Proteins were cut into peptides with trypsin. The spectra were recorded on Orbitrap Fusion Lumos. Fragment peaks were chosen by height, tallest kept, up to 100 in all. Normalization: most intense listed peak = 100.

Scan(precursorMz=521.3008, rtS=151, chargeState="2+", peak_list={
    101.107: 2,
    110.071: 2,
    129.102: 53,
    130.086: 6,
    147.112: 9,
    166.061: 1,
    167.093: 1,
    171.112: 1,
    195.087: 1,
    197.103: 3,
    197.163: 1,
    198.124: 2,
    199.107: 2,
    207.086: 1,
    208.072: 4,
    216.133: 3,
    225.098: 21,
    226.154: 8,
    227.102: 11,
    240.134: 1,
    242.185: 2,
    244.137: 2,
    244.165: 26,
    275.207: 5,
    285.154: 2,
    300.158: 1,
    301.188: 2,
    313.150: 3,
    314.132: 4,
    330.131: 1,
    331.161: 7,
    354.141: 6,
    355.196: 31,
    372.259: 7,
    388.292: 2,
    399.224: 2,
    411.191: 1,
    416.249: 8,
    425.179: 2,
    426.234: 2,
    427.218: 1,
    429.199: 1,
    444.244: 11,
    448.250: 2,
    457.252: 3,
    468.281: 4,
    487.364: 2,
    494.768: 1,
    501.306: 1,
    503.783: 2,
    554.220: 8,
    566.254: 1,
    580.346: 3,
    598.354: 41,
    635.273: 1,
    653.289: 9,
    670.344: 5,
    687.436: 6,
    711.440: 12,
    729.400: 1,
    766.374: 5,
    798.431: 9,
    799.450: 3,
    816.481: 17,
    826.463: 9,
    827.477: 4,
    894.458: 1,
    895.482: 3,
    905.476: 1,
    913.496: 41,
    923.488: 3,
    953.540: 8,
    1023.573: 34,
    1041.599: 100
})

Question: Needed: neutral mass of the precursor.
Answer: Neutral mass = 2 × (m/z − 1.00728) = 1040.587 Da.

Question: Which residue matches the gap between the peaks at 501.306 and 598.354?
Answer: Observed difference: 97.048. Matching residue: proline (P). Residue mass: 97.053.

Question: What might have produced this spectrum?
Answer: KSDIPEKPK
Confidence: 0.99

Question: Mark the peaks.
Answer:
* 129.102 = y1-H2O
* 598.354 = y5
* 913.496 = y8
* 355.196 = internal PEK
* 244.165 = y2
* 711.440 = y6
* 444.244 = b4
* 826.463 = y7
* 147.112 = y1
* 798.431 = b7
* 226.154 = y2-H2O
* 416.249 = a4
* 372.259 = y3
* 331.161 = b3
* 130.086 = y1-NH3
* 670.344 = b6
* 468.281 = internal IPEK
* 314.132 = b3-NH3
* 895.482 = b8
* 216.133 = b2
* 313.150 = b3-H2O
* 580.346 = y5-H2O
* 457.252 = y8²⁺
* 101.107 = a1
* 199.107 = b2-NH3
* 426.234 = b4-H2O
* 448.250 = b8²⁺
* 198.124 = b2-H2O
* 427.218 = b4-NH3
* 501.306 = y4

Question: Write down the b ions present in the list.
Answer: b2, b3, b4, b6, b7 and b8.

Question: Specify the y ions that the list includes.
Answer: y1, y2, y3, y4, y5, y6, y7 and y8.

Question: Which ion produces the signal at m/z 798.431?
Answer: The peak at m/z 798.431 is the ion b7, which here means the first 7 residues (KSDIPEK), charge 1+.

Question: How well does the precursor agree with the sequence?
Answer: The m/z calculates to 521.3006, so the error is +0.4 ppm.